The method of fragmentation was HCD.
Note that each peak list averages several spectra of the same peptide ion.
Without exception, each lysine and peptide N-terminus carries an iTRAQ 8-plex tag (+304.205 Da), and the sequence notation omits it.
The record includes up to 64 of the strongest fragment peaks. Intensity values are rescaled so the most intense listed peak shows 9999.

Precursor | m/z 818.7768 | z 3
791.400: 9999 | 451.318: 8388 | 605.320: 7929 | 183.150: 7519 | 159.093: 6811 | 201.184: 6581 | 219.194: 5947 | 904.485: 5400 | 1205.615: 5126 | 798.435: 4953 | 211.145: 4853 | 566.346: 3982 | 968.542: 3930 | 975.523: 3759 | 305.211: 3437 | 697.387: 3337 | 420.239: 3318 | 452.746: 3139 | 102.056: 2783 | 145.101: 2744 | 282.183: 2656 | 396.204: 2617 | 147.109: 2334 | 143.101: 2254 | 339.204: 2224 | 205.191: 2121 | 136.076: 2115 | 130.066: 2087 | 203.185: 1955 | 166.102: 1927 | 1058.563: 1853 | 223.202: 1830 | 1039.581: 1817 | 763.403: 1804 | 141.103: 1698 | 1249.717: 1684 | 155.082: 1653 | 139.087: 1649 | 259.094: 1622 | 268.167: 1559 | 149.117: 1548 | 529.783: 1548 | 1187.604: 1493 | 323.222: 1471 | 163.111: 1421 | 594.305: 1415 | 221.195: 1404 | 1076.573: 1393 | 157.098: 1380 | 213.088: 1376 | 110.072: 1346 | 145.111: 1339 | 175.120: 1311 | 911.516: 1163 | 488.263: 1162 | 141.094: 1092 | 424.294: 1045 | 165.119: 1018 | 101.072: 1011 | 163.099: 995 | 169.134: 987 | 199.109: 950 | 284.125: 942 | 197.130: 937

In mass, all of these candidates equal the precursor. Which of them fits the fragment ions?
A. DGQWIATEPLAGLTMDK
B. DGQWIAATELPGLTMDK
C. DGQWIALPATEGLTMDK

Candidate A, DGQWIATEPLAGLTMDK.

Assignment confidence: 99%
Peak annotations: 791.400 is b(4); 451.318 is y(1); 605.320 is b(3); 183.150 is int PL-CO; 159.093 is immonium W; 904.485 is b(5); 1205.615 is b(8); 798.435 is y(4); 211.145 is int PL; 566.346 is y(2); 968.542 is y(6); 975.523 is b(6); 305.211 is intact tag; 697.387 is y(3); 420.239 is b(1); 102.056 is immonium E; 282.183 is int PLA; 339.204 is int PLAG; 1058.563 is b(7)-H2O; 1039.581 is y(7); 763.403 is a(4); 1249.717 is y(9); 1187.604 is b(8)-H2O; 1076.573 is b(7); 911.516 is y(5); 101.072 is immonium Q